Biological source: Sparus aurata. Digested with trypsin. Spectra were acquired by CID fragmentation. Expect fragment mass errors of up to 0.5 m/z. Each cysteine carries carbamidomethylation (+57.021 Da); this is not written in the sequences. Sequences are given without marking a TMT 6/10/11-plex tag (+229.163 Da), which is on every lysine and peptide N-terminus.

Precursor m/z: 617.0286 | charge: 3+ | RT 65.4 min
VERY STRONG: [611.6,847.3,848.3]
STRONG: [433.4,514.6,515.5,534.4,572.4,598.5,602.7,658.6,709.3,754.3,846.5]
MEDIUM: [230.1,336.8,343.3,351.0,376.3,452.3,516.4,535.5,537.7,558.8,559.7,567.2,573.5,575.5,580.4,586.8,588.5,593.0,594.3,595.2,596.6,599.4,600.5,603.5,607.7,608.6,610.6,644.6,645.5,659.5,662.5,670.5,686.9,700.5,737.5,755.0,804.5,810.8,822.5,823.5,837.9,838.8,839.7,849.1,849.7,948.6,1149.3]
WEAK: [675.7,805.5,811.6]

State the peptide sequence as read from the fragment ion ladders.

The precursor ion at m/z 617.0286 carries charge 3+, so its neutral mass is 1848.064 Da.

The y series goes from the C-terminus, and its starting value is water plus a proton (19.018):
y1 376.3: +357.3 = K(+229.16)
y2 433.4: +57.1 = G
y3 534.4: +101.0 = T
y4 662.5: +128.1 = Q
y5 822.5: +160.0 = C(+57.02)
Mass difference, last y ion to MH+: 1026.6 = unidentified residues

b ladder from the N-terminus, baseline proton = 1.007:
b1 343.3: +342.3 = L/I with the terminal +229.16
b2 700.5: +357.2 = K(+229.16)

Joining the ladders at b 700.5 and y 822.5: 327.1 = unidentified residues

Result: LK<327.1>CQTGK, incomplete where a mass is shown. Each L may be isoleucine.

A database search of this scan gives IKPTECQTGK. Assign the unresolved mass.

327.1 = PTE (calculated 327.143)
Whole peptide: calculated 1848.075 Da, measured 1848.064.

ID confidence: confident
Fragment ions: 343.3 b(1); 351.0 b(2)++; 376.3 y(1); 433.4 y(2); 514.6 b(5)++; 534.4 y(3); 535.5 y(3) isotope; 575.5 y(8)++; 594.3 b(6)++; 658.6 b(7)++; 662.5 y(4); 700.5 b(2); 709.3 b(8)++; 737.5 b(9)++; 754.3 y(9)++; 804.5 y(5)-H2O; 822.5 y(5); 823.5 y(5) isotope